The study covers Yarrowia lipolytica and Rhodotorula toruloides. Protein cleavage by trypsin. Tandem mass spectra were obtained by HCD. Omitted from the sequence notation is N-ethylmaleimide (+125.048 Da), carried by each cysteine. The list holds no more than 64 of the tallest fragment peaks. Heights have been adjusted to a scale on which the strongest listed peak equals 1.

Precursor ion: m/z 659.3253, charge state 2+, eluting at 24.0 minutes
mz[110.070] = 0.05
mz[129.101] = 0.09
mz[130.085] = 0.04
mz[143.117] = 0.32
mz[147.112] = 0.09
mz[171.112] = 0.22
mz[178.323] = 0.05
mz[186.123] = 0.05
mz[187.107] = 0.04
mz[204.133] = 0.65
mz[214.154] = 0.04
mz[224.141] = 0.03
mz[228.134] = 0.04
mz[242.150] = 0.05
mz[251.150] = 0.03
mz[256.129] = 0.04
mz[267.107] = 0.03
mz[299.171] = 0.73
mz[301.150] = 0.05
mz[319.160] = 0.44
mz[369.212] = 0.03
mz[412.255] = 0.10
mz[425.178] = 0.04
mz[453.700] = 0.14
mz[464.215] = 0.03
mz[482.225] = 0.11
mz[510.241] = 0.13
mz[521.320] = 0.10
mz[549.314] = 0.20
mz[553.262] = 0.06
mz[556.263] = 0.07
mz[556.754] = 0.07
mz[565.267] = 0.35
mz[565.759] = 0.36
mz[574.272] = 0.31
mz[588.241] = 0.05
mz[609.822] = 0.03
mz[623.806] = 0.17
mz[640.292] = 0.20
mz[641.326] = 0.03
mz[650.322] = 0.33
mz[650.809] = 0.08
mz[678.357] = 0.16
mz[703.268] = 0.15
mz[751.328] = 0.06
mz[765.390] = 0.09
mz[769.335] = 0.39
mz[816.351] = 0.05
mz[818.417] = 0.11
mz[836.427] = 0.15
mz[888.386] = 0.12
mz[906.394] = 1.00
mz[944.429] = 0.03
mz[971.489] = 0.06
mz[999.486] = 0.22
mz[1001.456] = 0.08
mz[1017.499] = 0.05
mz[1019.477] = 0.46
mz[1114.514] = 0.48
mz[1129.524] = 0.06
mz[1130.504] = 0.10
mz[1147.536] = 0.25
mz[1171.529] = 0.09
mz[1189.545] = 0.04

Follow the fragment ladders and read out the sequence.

The neutral mass calculated from the precursor m/z 659.3253 and charge 2+ is 1316.636 Da.

In the y series, reading runs from the C-terminus and begins at water plus a proton (19.018):
y1 147.112: +128.094 = K
y2 204.133: +57.021 = G
y3 319.160: +115.027 = D
y4 482.225: +163.065 = Y
y5 553.262: +71.037 = A
y6 640.292: +87.030 = S
y7 769.335: +129.043 = E
y8 906.394: +137.059 = H
y9 1019.477: +113.083 = L/I
y10 1147.536: +128.059 = Q
How far from the last y ion to MH+? 170.11 = a gap that fits A + V, or G + L/I (order open)

From the N-terminus, the b series, with one proton (1.007) as its origin:
b2 171.112: +170.105 = a gap that fits A + V, or G + L/I (order open)
b3 299.171: +128.059 = Q
b4 412.255: +113.084 = L/I
b5 549.314: +137.059 = H
b6 678.357: +129.043 = E
b7 765.390: +87.033 = S
b8 836.427: +71.037 = A
b9 999.486: +163.059 = Y
b10 1114.514: +115.028 = D
b11 1171.529: +57.015 = G
MH+ minus water minus the last b ion: 128.10 = K

So far the sequence reads (170.105 Da)QLHESAYDGK, with masses in place of the unread parts. L is written for L/I.

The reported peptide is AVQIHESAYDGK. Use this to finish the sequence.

170.105 Da is AV, whose residues add up to 170.106.
The peptide's calculated mass is 1316.636 Da.

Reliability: 0.99
Peak identities:
ion	m/z
y(8)	906.394
b(3)	299.171
y(2)	204.133
b(10)	1114.514
y(9)	1019.477
y(3)	319.160
y(7)	769.335
y(10)-NH3 2+	565.759
y(10)-H2O 2+	565.267
precursor-H2O 2+	650.322
a(2)	143.117
y(10) 2+	574.272
y(10)	1147.536
b(9)	999.486
b(2)	171.112
y(6)	640.292
b(5)	549.314
y(11) 2+	623.806
b(6)	678.357
b(8)	836.427
y(8) 2+	453.700
y(9) 2+	510.241
y(8)-H2O	888.386
y(4)	482.225
b(8)-H2O	818.417
y(10)-NH3	1130.504
a(5)	521.320
b(4)	412.255
y(1)-H2O	129.101
y(1)	147.112
b(7)	765.390
b(11)	1171.529
precursor-NH3 2+	650.809
y(9)-H2O	1001.456
y(5)	553.262
y(10)-H2O	1129.524
y(7)-H2O	751.328
a(9)	971.489
imm(H)	110.070
y(3)-H2O	301.150
internal QI	242.150
y(2)-H2O	186.123
y(1)-NH3	130.085
internal QI-CO	214.154
internal VQ	228.134
internal HESA	425.178
y(2)-NH3	187.107
internal HE	267.107
internal IH	251.150
y(4)-H2O	464.215